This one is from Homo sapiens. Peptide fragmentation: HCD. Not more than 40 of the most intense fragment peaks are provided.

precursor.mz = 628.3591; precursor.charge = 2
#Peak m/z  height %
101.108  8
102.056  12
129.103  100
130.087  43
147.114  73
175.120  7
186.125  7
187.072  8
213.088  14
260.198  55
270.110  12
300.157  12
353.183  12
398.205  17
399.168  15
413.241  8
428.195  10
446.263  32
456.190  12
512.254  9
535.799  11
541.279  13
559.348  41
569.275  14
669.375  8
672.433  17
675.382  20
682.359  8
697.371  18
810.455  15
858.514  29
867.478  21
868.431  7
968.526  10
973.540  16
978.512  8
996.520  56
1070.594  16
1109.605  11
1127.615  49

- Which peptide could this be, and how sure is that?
  KGPDWILGEIK 99%

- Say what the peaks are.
  129.103 = y1-H2O, 147.114 = y1, 996.520 = b9, 260.198 = y2, 1127.615 = y10, 130.087 = y1-NH3, 559.348 = y5, 446.263 = y4, 858.514 = y7, 867.478 = b8, 697.371 = b6, 398.205 = b4, 672.433 = y6, 973.540 = y8, 1070.594 = y9, 399.168 = internal PDW, 810.455 = b7, 213.088 = internal PD, 270.110 = internal GPD, 300.157 = internal LGE, 102.056 = E immonium, 456.190 = internal GPDW, 1109.605 = b10, 535.799 = y9 2+, 968.526 = a9, 512.254 = internal PDWI, 413.241 = internal ILGE, 187.072 = internal GE, 101.108 = a1, 978.512 = b9-H2O, 669.375 = a6, 682.359 = internal PDWILG, 186.125 = b2